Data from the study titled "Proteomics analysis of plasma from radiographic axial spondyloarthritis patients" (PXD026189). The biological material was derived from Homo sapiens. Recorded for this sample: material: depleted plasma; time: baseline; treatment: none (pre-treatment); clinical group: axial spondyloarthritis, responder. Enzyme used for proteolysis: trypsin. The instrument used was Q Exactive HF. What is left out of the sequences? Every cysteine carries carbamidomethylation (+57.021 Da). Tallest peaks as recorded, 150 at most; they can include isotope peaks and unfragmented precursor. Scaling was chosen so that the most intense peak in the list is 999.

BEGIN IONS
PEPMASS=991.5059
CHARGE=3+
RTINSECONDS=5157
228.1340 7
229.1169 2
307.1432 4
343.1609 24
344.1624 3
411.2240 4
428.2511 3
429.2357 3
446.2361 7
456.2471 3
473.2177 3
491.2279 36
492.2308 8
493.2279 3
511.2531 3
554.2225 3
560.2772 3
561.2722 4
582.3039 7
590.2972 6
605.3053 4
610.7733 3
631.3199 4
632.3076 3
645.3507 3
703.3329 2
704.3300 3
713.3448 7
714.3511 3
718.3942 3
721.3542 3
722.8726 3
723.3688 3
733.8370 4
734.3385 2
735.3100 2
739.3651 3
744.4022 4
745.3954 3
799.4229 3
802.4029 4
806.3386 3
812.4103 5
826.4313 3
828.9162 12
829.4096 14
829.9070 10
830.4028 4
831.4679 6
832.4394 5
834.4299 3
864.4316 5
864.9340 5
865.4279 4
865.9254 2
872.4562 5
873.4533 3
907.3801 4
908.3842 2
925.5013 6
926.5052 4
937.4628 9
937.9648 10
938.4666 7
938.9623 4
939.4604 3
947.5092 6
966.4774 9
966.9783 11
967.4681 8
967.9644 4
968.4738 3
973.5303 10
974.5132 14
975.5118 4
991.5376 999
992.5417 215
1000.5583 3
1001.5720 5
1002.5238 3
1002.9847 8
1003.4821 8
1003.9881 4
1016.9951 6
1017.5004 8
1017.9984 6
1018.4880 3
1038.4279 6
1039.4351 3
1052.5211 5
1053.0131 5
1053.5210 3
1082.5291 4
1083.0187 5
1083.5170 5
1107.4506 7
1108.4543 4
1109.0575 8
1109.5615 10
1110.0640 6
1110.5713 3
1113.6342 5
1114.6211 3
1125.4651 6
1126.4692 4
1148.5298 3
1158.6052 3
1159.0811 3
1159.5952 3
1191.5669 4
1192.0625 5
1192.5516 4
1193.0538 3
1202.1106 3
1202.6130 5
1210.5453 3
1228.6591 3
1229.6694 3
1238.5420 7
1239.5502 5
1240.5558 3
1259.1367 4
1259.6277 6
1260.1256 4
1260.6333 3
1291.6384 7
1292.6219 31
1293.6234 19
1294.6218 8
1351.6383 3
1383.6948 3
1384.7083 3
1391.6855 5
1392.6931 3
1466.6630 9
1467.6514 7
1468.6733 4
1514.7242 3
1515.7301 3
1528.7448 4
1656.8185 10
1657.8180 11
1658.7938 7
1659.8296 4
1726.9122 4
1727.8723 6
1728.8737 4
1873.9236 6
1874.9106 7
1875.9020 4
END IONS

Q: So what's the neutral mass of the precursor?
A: Taking the proton mass 1.00728 off the m/z and then multiplying by 3 gives 2971.496 Da.

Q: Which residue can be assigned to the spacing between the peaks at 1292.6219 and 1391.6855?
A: Spacing 99.0636 -> valine (V), residue mass 99.0684.

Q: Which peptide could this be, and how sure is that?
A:
#1 LNDLNSVLVMPTFHVPFTDLQ(+0.98)VPSCK | fairly high

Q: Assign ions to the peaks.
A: 228.1340 [b2]; 307.1432 [y2]; 343.1609 [b3]; 344.1624 [b3 M+1]; 428.2511 [a4]; 456.2471 [b4]; 473.2177 [y4-H2O]; 491.2279 [y4]; 492.2308 [y4 M+1]; 582.3039 [int(PTFHV)]; 590.2972 [y5]; 703.3329 [int(PFTDLQ(+0.98))]; 739.3651 [b7-NH3]; 829.4096 [y14-H2O++]; 829.9070 [y14-H2O++ M+1]; 830.4028 [y14-H2O++ M+2]; 937.4628 [y16++]; 937.9648 [y16++ M+1]; 938.4666 [y16++ M+2]; 938.9623 [y16++ M+3]; 1002.9847 [y17++]; 1003.4821 [y17++ M+1]; 1003.9881 [y17++ M+2]; 1052.5211 [y18++]; 1109.0575 [y19++]; 1109.5615 [y19++ M+1]; 1110.0640 [y19++ M+2]; 1110.5713 [y19++ M+3]; 1158.6052 [y20++]; 1202.1106 [y21++]; 1202.6130 [y21++ M+1]; 1259.1367 [y22++]; 1259.6277 [y22++ M+1]; 1260.1256 [y22++ M+2]; 1260.6333 [y22++ M+3]; 1292.6219 [y11]; 1293.6234 [y11 M+1]; 1294.6218 [y11 M+2]; 1391.6855 [y12]; 1392.6931 [y12 M+1]; 1528.7448 [y13]; 1658.7938 [y14-NH3]; 1873.9236 [y16]

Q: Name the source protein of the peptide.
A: Apolipoprotein B-100 (APOB, P04114), residues 3737 to 3762.

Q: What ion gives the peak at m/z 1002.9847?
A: For m/z 1002.9847, the assignment is y17++: the last 17 residues (MPTFHVPFTDLQVPSCK), charge 2+.

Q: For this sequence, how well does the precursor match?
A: Theoretical m/z 991.5014; mass error +4.5 ppm.

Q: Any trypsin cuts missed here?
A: It has none.